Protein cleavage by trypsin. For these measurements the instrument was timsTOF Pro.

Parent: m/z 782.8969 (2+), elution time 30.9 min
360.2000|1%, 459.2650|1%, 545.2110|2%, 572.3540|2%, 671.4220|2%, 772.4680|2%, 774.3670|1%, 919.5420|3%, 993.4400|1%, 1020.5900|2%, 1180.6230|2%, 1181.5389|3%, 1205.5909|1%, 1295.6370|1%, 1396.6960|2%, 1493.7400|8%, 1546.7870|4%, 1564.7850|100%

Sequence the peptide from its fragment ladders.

Precursor (2+) at m/z 782.8969: neutral mass 1563.779 Da.

y series, C-terminal end first, starting from the mass of water plus a proton (19.018):
y ion 360.2000: +341.1822 = a gap, left open
y ion 459.2650: +99.0650 = V
y ion 572.3540: +113.0890 = L/I
y ion 671.4220: +99.0680 = V
y ion 772.4680: +101.0460 = T
y ion 919.5420: +147.0740 = F
y ion 1020.5900: +101.0480 = T
y ion 1180.6230: +160.0330 = C(+57.02)
y ion 1295.6370: +115.0140 = D
y ion 1396.6960: +101.0590 = T
y ion 1493.7400: +97.0440 = P
MH+ - last y ion: 71.05 = A

b-ion series, N-terminus onward, starting at 1.007 (a proton):
b ion 545.2110: +544.2037 = a gap, left open
b ion 993.4400: +448.2290 = a gap, left open
b ion 1205.5909: +212.1509 = a gap consistent with L/I + V
Delta (MH+ - H2O - last b): 341.19 = a gap, left open

What the steps support is APTDC[Carbamidomethyl]TFTVLV<341.1822>; they leave the rest open. Mass does not tell L from I, so L stands for either.

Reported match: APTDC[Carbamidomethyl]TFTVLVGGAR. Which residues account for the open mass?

341.1822: GGAR, 341.181 by calculation
Whole peptide: calculated 1563.772 Da, measured 1563.779.

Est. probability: 99%
Interpreted peaks:
y4: 360.2000
y5: 459.2650
y6: 572.3540
y7: 671.4220
y8: 772.4680
y9: 919.5420
y10: 1020.5900
y11: 1180.6230
y12: 1295.6370
y13: 1396.6960
y14: 1493.7400
b5: 545.2110
b9: 993.4400
b11: 1205.5909
p: 1564.7850